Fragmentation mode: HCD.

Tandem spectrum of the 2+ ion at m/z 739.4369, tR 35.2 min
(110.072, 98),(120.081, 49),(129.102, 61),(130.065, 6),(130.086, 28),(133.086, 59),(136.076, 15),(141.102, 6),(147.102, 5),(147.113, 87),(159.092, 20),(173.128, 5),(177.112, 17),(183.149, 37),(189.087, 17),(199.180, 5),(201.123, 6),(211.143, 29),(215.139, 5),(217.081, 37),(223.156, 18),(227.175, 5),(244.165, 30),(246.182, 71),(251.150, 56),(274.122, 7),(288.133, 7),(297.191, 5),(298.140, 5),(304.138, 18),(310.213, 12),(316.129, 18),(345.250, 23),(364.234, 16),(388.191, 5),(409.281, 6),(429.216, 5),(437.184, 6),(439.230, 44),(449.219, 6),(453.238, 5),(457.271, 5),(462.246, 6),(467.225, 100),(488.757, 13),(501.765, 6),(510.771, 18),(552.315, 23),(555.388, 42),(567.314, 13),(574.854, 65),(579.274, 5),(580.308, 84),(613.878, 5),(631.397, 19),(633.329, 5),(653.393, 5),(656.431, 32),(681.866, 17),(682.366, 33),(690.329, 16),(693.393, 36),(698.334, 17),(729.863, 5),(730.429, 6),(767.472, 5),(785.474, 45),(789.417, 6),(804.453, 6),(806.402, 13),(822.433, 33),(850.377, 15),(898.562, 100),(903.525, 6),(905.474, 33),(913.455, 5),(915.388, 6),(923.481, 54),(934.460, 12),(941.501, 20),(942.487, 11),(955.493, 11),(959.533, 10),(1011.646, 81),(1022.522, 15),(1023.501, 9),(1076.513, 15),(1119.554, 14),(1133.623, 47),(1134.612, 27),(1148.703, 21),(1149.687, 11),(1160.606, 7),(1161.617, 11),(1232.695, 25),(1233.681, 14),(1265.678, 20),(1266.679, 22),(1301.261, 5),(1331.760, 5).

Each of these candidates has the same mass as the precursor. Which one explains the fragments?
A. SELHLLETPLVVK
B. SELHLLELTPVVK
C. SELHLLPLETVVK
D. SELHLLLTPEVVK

A, i.e. SELHLLETPLVVK. The counts of b and y ions that match are 23 for A, 19 for B, 18 for C and 17 for D.

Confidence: very strong, 99%
Ion assignments:
immonium H 110.072
y1-H2O 129.102
y1-NH3 130.086
y1 147.113
PL-CO internal 183.149
a2 189.087
LL-CO internal 199.180
PL internal 211.143
b2 217.081
LH-CO internal 223.156
LL internal 227.175
y2 246.182
LH internal 251.150
PLV internal 310.213
y3 345.250
LHL internal 364.234
PLVV internal 409.281
a4 439.230
b4-H2O 449.219
b8-H2O^2 453.238
b8^2 462.246
b4 467.225
b9-H2O^2 501.765
b9^2 510.771
a5 552.315
y5 555.388
b10^2 567.314
y10^2 574.854
b5 580.308
y11^2 631.397
y6 656.431
b6 693.393
parent-H2O^2 730.429
y7-H2O 767.472
y7 785.474
b7 822.433
y8 898.562
b8-H2O 905.474
b8 923.481
y9 1011.646
b10 1133.623
y10 1148.703
b11 1232.695
b12 1331.760